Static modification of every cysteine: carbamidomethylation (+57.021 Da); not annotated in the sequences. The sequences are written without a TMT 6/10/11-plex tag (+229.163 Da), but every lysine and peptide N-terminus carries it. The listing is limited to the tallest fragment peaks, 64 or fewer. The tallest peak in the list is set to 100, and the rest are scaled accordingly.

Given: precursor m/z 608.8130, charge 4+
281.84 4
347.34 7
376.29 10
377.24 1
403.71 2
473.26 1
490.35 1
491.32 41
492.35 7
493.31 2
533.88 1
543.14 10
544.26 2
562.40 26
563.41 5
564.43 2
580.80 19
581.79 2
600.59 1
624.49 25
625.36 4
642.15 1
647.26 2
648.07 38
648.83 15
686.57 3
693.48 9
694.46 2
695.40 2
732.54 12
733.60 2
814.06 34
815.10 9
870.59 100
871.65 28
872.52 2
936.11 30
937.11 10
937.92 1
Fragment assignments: y3(2+) at 281.84; y4(2+) at 347.34; y1 at 376.29; y1+i at 377.24; y2 at 491.32; y2+i at 492.35; y3 at 562.40; y3+i at 563.41; y4 at 693.48; y4+i at 694.46; b10(2+) at 732.54; b11(2+) at 814.06; b12(2+) at 870.59; b13(2+) at 936.11
Candidate peptides: {"LEYNYNSHNVYIMADK": 0.90}
Mods: only the fixed ones
Molecular formula: C104[13C]8H168N24[15N]2O32S
Calculated mass: 2431.2248 Da
Error: -0.8 ppm
Intensity explained: 61%
Bonds covered: 6 of 15
Source protein: Green fluorescent protein (GFP, P42212)
Residues: 141-156
Order taken from the database: L1-V10

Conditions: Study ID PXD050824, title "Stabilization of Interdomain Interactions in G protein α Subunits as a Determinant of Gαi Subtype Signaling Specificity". Species: Homo sapiens. The protease here was trypsin. Note that the data were acquired on Orbitrap Fusion with CID fragmentation. Fragment masses are of low resolution, good to about 0.5 m/z.